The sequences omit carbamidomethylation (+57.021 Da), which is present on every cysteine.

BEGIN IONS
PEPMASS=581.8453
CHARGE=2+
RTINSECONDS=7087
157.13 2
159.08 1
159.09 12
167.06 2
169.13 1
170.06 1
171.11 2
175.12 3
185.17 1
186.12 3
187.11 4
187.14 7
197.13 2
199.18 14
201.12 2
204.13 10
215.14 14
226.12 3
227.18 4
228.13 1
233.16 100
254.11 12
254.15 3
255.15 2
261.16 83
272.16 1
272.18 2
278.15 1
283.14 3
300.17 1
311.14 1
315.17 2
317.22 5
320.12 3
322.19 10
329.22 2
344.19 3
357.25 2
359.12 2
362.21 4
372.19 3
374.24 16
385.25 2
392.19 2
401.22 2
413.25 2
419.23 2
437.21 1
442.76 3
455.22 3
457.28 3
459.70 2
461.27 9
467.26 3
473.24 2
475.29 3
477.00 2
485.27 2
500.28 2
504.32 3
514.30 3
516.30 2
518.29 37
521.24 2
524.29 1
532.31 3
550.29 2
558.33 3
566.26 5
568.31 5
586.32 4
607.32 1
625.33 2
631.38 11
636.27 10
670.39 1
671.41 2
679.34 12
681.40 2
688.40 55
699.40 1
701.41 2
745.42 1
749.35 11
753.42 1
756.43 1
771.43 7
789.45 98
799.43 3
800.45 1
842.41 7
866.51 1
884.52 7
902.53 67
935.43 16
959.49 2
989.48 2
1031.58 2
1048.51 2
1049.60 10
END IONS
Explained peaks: 204.13 y2+, 317.22 y3+, 461.27 y5+, 518.29 y6+, 631.38 y7+, 688.40 y8+, 902.53 y10+, 1049.60 y11+, 261.16 b2+, 374.24 b3+, 475.29 b4+, 532.31 b5+, 789.45 b8+, 186.12 y2-H2O+, 187.11 y2-NH3+, 500.28 y6-H2O+, 670.39 y8-H2O+, 884.52 y10-H2O+, 442.76 y10-H2O++, 1031.58 y11-H2O+, 516.30 y11-H2O++, 457.28 b4-H2O+, 514.30 b5-H2O+, 771.43 b8-H2O+, 233.16 a2+, 504.32 a5+, 171.11 internal GI, 187.14 internal IT-CO, 197.13 internal IT-H2O, 215.14 internal IT, 228.13 internal GIG, 315.17 internal GIGS, 344.19 internal FIT-H2O, 362.21 internal FIT, 385.25 internal ITGI, 419.23 internal FITG
Rank 1: LFITGIGSGLGK (0.99)
Chemical formula: C54H91N13O15 | Precursor mass error: +0.2 ppm | Explained intensity: 73% | Bonds covered: 10 of 11
Likely also present: GDFYLEDFR, 2+, precursor 581.26. Ions: 175.12 y1+, 320.12 b3+, 322.19 y2+, 437.21 y3+, 566.26 y4+, 679.34 y5+, 989.48 y7+

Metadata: This one is from Aquifex aeolicus. Experimental condition: strain: VF5; material: cells; medium: SME mineral medium with thiosulfate under H2/CO2; time: late exponential phase; extract: total protein extract (5% SDS), S-Trap digestion. Enzymatic digestion was performed using trypsin. Instrument: Q Exactive; fragmentation: HCD.